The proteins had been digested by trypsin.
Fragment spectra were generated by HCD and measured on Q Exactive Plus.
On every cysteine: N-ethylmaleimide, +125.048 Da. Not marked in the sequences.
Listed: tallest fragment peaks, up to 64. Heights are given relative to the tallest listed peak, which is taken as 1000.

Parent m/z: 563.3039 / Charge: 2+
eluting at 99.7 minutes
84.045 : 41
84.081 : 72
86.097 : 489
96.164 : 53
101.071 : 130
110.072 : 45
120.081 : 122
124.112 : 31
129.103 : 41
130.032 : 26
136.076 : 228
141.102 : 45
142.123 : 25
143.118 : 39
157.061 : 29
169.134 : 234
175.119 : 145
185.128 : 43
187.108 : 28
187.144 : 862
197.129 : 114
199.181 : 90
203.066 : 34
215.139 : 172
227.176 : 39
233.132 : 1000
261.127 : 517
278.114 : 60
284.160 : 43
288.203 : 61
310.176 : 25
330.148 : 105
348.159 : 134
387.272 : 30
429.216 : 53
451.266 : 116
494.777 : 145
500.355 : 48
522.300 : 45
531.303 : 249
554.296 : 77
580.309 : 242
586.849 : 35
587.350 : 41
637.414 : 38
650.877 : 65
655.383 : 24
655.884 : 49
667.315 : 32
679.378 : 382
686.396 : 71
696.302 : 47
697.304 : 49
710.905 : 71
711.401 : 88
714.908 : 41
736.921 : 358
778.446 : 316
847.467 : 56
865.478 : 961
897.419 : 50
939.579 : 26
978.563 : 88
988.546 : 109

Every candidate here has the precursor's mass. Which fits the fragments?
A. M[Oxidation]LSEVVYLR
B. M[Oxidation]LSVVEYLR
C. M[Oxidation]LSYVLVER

B = M[Oxidation]LSVVEYLR. In terms of matched b and y ions, the counts are 8 for A, 10 for B and 6 for C.

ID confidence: secure, 99%
Peak labels:
233.132 → a_2
865.478 → y_7
261.127 → b_2
86.097 → immonium L/I
679.378 → y_5
778.446 → y_6
531.303 → p-CH4SO++
580.309 → y_4
136.076 → immonium Y
175.119 → y_1
348.159 → b_3
451.266 → y_3
197.129 → b_2-CH4SO
330.148 → b_3-H2O
978.563 → y_8
554.296 → p-H2O++
288.203 → y_2
847.467 → y_7-H2O
429.216 → b_4-H2O
284.160 → b_3-CH4SO
84.045 → immonium E-H2O
187.108 → internal SV